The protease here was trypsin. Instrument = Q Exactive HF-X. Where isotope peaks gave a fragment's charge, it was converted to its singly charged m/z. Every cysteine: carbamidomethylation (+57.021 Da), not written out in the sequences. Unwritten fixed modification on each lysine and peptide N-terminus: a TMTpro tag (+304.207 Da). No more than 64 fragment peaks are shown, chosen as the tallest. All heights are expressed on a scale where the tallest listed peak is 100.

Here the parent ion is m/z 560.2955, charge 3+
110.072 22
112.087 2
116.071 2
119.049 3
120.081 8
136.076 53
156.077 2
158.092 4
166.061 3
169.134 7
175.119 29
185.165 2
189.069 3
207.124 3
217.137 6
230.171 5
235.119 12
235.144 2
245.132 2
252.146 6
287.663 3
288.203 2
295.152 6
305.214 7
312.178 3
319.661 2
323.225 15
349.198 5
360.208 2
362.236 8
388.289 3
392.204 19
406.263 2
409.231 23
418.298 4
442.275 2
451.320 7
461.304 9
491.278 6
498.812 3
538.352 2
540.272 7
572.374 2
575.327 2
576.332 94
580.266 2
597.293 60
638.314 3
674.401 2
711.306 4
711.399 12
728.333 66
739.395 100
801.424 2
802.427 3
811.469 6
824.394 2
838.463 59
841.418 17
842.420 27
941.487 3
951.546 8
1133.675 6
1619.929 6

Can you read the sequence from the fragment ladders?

Precursor neutral mass is 1677.865 Da (m/z 560.2955, charge state 3+).

y-ion ladder, read starting at the C-terminus, from H2O plus a proton (19.018):
y1 175.119: +156.101 = R
y2 312.178: +137.059 = H
y3 409.231: +97.053 = P
y4 540.272: +131.041 = M
y5 597.293: +57.021 = G
y6 728.333: +131.040 = M
y7 841.418: +113.085 = L/I
Last y ion to MH+: 837.45 = residues not identified by this step

For the b series, read from the N-terminus and start from a proton (1.007):
b1 362.236: +361.229 = G with the terminal +304.21
b2 461.304: +99.068 = V
b3 576.332: +115.028 = D
b4 739.395: +163.063 = Y
b5 838.463: +99.068 = V
b6 951.546: +113.083 = L/I

The match is the peptide GVDYVIMGMPHR. Its calculated mass is 1677.866 Da. These steps cannot tell L from I.

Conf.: 99%
Peak annotations:
y1 +R	175.119
y2 +H	312.178
y3 +P	409.231
y4 +M	540.272
y5 +G	597.293
y6 +M	728.333
y7 +I	841.418
b1 +G	362.236
b2 +V	461.304
b3 +D	576.332
b4 +Y	739.395
b5 +V	838.463
b6 +I	951.546
y1-NH3	158.092
y2-NH3	295.152
y3-NH3	392.204
y5-NH3	580.266
y6-NH3	711.306
y7-NH3	824.394
a4	711.399
int. MG	189.069
int. PH-CO	207.124
int. IM-CO	217.137
int. PH	235.119
int. IM	245.132
imm(H)	110.072
imm(R-NH3)	112.087
imm(Y)	136.076
intact tag	305.214